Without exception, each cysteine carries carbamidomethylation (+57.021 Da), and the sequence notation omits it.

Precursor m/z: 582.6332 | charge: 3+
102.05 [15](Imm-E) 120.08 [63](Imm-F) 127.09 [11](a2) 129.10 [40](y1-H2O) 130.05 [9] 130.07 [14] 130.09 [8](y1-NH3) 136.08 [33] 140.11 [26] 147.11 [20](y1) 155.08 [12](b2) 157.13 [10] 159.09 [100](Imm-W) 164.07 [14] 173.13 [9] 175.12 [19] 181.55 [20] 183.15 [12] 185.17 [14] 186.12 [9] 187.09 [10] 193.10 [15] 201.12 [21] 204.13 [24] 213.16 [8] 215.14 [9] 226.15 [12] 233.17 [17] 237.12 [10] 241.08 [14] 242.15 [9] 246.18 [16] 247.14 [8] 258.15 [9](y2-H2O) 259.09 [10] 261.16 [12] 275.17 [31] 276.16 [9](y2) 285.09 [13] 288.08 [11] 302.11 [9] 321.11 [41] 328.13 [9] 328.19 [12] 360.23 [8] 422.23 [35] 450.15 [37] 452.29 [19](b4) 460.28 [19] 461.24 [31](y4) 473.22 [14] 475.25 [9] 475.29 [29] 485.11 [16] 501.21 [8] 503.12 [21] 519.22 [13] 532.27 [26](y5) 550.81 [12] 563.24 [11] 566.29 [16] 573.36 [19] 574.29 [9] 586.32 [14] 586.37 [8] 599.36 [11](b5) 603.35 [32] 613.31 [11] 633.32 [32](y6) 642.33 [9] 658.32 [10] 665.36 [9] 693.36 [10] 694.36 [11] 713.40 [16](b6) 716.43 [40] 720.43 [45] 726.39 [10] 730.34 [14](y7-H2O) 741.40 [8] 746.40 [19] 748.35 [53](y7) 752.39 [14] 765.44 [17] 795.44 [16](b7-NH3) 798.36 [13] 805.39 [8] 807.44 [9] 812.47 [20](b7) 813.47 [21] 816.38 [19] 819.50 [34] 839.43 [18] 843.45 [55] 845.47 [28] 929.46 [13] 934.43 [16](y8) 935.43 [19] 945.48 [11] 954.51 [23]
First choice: GPIK[Propionyl]FNVWDTAGQEK (confidence 85%); or something unlisted (confidence 15%)
Molecular formula: C80H120N20O24; Calculated mass: 1744.8784 Da; Residues whose order the peaks leave open: G1-P2, I3-K4, G12-Q13

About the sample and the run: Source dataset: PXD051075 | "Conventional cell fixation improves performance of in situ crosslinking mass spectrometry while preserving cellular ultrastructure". Species listed for the study: Escherichia coli and Homo sapiens. The sample: strain: A549; material: cells; treatment: no fixation; dose: 1 mM labeling reagent; time: 30 min labeling; medium: Ham's F-12K with 10% FBS. Proteolysis: trypsin. Peptides were fragmented with HCD and the spectra were recorded on Orbitrap Eclipse.